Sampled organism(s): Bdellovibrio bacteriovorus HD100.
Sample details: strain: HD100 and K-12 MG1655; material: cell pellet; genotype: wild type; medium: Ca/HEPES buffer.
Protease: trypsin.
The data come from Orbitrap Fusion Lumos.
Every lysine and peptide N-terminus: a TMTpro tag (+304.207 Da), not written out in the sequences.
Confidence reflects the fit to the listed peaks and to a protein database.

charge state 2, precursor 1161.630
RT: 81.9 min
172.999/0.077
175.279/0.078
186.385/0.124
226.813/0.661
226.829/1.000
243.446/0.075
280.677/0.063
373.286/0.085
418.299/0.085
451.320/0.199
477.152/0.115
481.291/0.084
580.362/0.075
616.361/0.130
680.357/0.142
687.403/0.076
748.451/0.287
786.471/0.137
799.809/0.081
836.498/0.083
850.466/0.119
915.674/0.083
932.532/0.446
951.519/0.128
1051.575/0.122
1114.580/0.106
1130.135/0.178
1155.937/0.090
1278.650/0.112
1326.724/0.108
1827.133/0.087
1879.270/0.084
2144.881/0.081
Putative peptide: LM(+15.99)DAVTYYLPSPAEK
Posterior probability: 0.99
Alternative assignments: none
PTMs: oxidation on M2
Share of listed intensity explained: 38%
Cleavages seen: 9 of 14
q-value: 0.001
Protein match: Elongation factor G 2 (fusA2, Q6MP77)
Peaks accounted for: 932.532 [y6], 748.451 [y4], 451.320 [y1], 680.357 [b3], 786.471 [b5-CH4SO], 616.361 [b3-CH4SO], 951.519 [b6], 850.466 [b5], 1326.724 [b9-CH4SO], 1114.580 [b7], 418.299 [b1], 687.403 [b4-CH4SO], 580.362 [y2]